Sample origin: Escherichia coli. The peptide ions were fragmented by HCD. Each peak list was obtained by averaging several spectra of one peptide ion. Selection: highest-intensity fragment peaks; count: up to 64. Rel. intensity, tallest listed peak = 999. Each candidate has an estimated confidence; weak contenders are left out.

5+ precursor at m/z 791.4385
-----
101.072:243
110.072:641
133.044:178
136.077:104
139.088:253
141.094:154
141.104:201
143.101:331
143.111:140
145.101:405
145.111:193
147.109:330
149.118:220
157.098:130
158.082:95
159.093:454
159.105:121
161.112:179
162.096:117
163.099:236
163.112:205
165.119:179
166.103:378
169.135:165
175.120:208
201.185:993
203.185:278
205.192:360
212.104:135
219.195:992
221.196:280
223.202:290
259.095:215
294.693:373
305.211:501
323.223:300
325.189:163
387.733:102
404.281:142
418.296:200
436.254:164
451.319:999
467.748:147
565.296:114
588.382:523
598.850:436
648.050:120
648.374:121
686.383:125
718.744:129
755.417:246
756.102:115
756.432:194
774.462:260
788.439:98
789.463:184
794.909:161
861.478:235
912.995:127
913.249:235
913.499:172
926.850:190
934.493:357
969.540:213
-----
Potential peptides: {"(itraq8)-MEAAGK(itraq8)PTDK(itraq8)PNLVC(cam)GPVQIC(cam)WHK(itraq8)": "firm"}
Elemental formula: C147[13C]28H286N46[15N]4O46S3; Calculated monoisotopic mass: 3952.1560 Da; Matched intensity: 44%
Explained peaks:
451.32 → y1
588.38 → y2
294.69 → y2 2+
774.46 → y3
387.73 → y3 2+
934.49 → y4
467.75 → y4 2+
686.38 → y8 2+
794.91 → y10 2+
436.25 → b1
565.30 → b2
598.85 → b6 2+
755.42 → b9 2+
648.05 → b10 3+
756.10 → b13 3+
861.48 → b16 3+
926.85 → b18 3+
969.54 → b19 3+
325.19 → int PNL
101.07 → Q immonium
110.07 → H immonium
133.04 → C(cam) immonium
159.09 → W immonium
305.21 → intact tag
648.37 → b10 3+ isotope
756.43 → b13 3+ isotope